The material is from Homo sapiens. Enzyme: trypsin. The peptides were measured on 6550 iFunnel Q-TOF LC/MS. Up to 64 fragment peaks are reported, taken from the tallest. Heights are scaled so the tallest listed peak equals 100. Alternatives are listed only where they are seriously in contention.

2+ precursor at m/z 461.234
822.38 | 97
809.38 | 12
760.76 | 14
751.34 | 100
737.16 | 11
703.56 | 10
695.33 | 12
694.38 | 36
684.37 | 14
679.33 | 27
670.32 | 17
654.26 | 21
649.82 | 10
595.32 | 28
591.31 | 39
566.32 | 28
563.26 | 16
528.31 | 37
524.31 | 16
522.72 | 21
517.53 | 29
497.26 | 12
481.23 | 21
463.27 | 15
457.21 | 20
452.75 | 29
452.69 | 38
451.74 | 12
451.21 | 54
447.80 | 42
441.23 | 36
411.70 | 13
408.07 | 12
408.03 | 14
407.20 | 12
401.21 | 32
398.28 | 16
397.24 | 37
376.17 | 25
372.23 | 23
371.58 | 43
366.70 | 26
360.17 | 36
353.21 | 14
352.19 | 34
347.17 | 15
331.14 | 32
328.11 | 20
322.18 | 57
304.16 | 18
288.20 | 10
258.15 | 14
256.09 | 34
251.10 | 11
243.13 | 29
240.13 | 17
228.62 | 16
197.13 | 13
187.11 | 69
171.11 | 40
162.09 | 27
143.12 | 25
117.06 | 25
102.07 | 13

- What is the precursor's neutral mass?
  920.453 Da, found by subtracting 1.00728 from the m/z and multiplying the difference by 2.

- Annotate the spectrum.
  407.20: y3; 591.31: y5; 751.34: y6; 376.17: y6^2; 822.38: y7; 411.70: y7^2; 171.11: b2; 331.14: b3; 258.15: y2-H2O; 497.26: b5-H2O; 143.12: a2

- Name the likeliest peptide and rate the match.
  VAC[Carbamidomethyl]IAMEK, probability 90%

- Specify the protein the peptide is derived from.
  Peripheral plasma membrane protein CASK (CASK, O14936), residues 682 to 689.

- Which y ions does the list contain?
  y3, y5, y6 and y7.

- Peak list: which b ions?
  b2 and b3.